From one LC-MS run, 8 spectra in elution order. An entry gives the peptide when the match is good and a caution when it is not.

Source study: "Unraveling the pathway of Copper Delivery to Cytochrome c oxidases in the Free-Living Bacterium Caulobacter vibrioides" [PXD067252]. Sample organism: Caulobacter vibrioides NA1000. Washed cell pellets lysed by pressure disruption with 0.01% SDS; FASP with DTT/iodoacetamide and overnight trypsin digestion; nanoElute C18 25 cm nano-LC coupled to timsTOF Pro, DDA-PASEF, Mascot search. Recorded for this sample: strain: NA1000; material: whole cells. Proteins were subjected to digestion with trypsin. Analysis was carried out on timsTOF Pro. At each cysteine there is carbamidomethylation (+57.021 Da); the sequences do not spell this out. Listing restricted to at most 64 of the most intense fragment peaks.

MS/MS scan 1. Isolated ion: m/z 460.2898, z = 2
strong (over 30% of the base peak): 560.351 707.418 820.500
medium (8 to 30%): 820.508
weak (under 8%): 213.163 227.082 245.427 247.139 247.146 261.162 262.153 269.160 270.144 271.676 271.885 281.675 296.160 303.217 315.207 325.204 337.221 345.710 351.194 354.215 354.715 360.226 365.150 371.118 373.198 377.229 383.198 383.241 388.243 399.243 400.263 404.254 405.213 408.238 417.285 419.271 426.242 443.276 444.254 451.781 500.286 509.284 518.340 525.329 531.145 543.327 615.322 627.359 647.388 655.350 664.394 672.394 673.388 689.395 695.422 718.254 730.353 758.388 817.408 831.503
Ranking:
1. VLFVGTKR (prob. 99%)
Fragment assignments: 213.16 b2 | 261.16 int(LF) | 271.68 y5-H2O^2 | 303.22 y2 | 354.22 y6^2 | 360.23 b3 | 404.25 y3 | 405.21 int(FVGT) | 443.28 y4-H2O | 444.25 y4-NH3 | 451.78 precursor-NH3^2 | 543.33 y5-NH3 | 560.35 y5 | 707.42 y6 | 820.50 y7

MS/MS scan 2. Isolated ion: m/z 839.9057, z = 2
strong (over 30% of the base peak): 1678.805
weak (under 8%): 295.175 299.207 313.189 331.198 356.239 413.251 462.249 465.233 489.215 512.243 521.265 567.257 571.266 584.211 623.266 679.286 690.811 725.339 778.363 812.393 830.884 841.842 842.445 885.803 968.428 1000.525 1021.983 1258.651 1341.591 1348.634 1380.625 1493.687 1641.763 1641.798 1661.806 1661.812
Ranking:
1. GKLGGTCLNVGCMPSK (prob. 90%)
Fragment assignments: 299.21 b3 | 313.19 y3-H2O | 331.20 y3 | 413.25 b5 | 679.29 y6 | 690.81 y13^2 | 778.36 y7 | 1000.53 b10 | 1348.63 b13 | 1380.63 y13 | 1493.69 y14 | 1678.81 precursor

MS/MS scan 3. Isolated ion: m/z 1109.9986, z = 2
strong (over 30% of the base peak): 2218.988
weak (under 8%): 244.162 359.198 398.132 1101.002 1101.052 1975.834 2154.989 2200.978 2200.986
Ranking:
1. EGNDLYHEM[Oxidation]IESNVNVDPK (prob. 60%)
Fragment assignments: 244.16 y2 | 359.20 y3 | 398.13 b4-H2O | 1101.00 precursor-H2O^2 | 1975.83 b17 | 2218.99 precursor

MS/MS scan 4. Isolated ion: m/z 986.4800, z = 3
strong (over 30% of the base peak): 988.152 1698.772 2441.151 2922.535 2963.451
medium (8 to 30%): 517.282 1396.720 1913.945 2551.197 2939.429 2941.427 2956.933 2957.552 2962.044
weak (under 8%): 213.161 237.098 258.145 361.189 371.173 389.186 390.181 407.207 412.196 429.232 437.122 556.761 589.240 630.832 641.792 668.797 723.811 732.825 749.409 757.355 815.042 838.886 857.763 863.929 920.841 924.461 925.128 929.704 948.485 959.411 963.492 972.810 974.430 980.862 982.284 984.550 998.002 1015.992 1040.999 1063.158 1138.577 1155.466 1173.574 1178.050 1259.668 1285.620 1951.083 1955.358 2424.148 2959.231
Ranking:
1. MGVTKPQWDSTCAVHPTLAEELVTMR (prob. 90%)
Fragment assignments: 258.15 int(GVT) | 361.19 a4 | 371.17 b4-H2O | 389.19 b4 | 390.18 y3-NH3 | 407.21 y3 | 412.20 int(PQW) | 517.28 b5 | 556.76 b10-H2O^2 | 863.93 y15^2 | 948.49 y8 | 1041.00 b19^2 | 1259.67 y11 | 1396.72 y12 | 1698.77 b15 | 2424.15 y21-NH3 | 2441.15 y21 | 2551.20 b23

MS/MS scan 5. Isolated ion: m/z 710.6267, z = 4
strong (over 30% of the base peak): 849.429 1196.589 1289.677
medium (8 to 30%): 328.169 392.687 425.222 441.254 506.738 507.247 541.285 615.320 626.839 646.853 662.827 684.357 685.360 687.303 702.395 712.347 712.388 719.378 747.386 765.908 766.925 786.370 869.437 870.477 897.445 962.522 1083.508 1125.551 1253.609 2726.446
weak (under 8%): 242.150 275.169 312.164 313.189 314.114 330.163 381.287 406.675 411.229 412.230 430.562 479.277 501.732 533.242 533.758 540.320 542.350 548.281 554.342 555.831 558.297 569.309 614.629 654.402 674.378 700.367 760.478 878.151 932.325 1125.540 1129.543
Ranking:
1. LPEATRNDLDAIGALPVMLPHGASAGPR (prob. 90%)
Fragment assignments: 242.15 int(AIG) | 312.16 y3-NH3 | 313.19 int(AIGA) | 328.17 int(PVM) | 411.23 b4 | 425.22 y9^2 | 430.56 y13^3 | 441.25 int(LPVM) | 558.30 y6 | 615.32 y7 | 719.38 b14^2 | 765.91 y16^2 | 849.43 y9 | 897.45 b8 | 962.52 y10 | 1125.55 b10 | 1196.59 b11 | 1289.68 y13 | 2726.45 y27

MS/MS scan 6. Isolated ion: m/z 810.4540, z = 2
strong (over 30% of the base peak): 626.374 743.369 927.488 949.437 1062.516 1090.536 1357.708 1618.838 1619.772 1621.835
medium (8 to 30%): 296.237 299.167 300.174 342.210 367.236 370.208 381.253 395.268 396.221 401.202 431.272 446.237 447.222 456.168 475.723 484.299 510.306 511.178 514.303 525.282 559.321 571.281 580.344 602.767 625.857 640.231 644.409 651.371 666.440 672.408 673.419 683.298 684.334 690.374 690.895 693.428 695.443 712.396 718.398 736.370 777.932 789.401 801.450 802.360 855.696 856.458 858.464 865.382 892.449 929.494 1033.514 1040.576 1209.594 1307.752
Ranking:
1. AIGAGPIIAIDINPER (prob. 90%)
Fragment assignments: 370.21 b5 | 580.34 b7 | 625.86 y11^2 | 693.43 b8 | 718.40 y14^2 | 743.37 y6 | 801.45 precursor-H2O^2 | 856.46 y7 | 927.49 y8 | 1040.58 y9
Likely interfering peptide: GQLLFIPDDQATFR/2 at m/z 810.92, with 559.32 b5 | 672.41 b6 | 949.44 y8 | 1062.52 y9 | 1209.59 y10

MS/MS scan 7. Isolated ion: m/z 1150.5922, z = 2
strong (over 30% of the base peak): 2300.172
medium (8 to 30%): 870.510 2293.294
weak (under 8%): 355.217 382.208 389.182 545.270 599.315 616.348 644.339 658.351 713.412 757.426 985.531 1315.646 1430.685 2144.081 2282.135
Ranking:
1. VGPGAYVLIDPSAETLNGEELR (prob. 90%)
Fragment assignments: 382.21 b5 | 389.18 int(PGAY) | 545.27 b6 | 616.35 a7 | 644.34 b7 | 757.43 b8 | 870.51 b9 | 985.53 b10 | 1315.65 y12 | 1430.69 y13 | 2144.08 y20 | 2300.17 precursor

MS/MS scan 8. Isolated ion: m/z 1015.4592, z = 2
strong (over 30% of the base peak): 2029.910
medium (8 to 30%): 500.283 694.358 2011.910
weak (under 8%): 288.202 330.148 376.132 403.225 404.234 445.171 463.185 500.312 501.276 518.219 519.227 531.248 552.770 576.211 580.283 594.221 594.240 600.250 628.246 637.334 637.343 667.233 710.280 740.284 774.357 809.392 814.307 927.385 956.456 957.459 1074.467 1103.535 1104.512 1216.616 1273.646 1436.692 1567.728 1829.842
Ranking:
1. EAFDMYGIFFDGHPDLR (prob. 99%)
Fragment assignments: 288.20 y2 | 330.15 b3-H2O | 403.23 y3 | 445.17 b4-H2O | 463.19 b4 | 500.28 y4 | 576.21 b5-H2O | 594.22 b5 | 637.34 y5 | 694.36 y6 | 809.39 y7 | 814.31 b7 | 927.39 b8 | 956.46 y8 | 1074.47 b9 | 1103.54 y9 | 1216.62 y10 | 1273.65 y11 | 1436.69 y12 | 1567.73 y13 | 1829.84 y15 | 2029.91 precursor